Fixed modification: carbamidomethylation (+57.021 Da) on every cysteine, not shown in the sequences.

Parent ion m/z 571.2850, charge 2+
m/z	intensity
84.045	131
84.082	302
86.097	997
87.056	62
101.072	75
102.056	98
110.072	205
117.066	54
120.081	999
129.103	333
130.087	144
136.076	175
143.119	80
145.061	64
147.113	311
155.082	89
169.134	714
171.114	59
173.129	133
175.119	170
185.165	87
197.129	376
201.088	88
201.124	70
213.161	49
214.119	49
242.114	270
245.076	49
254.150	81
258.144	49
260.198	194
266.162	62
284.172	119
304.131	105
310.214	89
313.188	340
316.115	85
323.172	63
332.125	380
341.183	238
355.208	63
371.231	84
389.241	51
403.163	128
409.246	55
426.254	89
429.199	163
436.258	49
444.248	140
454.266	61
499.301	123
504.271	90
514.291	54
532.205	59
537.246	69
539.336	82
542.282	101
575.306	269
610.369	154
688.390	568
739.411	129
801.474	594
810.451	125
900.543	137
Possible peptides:
1. SN(-nh3)FAEALAAHK | likely
Measured neutral mass: 1140.555 Da
Annotation:
Imm-E-H2O 84.045
Imm-K-NH3 84.082
Imm-L/I 86.097
Imm-E 102.056
Imm-H 110.072
Imm-F 120.081
y1-H2O 129.103
y1-NH3 130.087
y1 147.113
y2-H2O 266.162
y2 284.172
a3 304.131
b3 332.125
y3 355.208
b4 403.163
b5 532.205
y5 539.336
y6 610.369
y7 739.411
y8 810.451

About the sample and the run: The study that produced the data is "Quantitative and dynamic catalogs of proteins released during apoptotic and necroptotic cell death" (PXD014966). The sample was obtained from Homo sapiens. Sample details: time: 3 h; method: label-free. Enzyme used for proteolysis: trypsin. Fragmentation | HCD.